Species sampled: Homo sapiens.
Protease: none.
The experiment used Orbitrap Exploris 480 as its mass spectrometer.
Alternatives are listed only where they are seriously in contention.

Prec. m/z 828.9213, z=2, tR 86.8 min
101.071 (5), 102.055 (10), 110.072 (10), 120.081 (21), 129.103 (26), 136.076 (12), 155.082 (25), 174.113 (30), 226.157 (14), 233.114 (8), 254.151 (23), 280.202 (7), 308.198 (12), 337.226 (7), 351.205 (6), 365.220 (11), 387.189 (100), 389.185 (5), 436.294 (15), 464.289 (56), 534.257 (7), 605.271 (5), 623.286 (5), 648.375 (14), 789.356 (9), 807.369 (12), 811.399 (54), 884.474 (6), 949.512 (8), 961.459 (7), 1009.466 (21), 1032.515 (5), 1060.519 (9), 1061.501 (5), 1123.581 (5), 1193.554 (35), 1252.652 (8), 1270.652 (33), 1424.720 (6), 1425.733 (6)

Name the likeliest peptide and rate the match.
VGPPIPSPGFSSFPGVD
Conf.: 99%
Other possibilities: none

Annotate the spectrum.
immonium F 120.081; a2 129.103; internal GP 155.082; a3 226.157; y2 233.114; b3 254.151; internal PPI 308.198; b4 351.205; internal GPPI 365.220; y4 387.189; internal SPGF 389.185; a5 436.294; b5 464.289; y5 534.257; internal PGFSSF 623.286; b7 648.375; b10 949.512; y10 1009.466; b12 1123.581; y12 1193.554; b13 1270.652; b15 1424.720; b15+i 1425.733

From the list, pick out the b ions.
b3, b4, b5, b7, b10, b12, b13 and b15.

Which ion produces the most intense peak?
It is y4 at m/z 387.189: the last 4 residues (PGVD), charge 1+.

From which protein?
Olfactomedin-4 (OLFM4, Q6UX06), residues 25 to 41.

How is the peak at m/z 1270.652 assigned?
The signal at m/z 1270.652 corresponds to b13, namely the first 13 residues (VGPPIPSPGFSSF), charge 1+.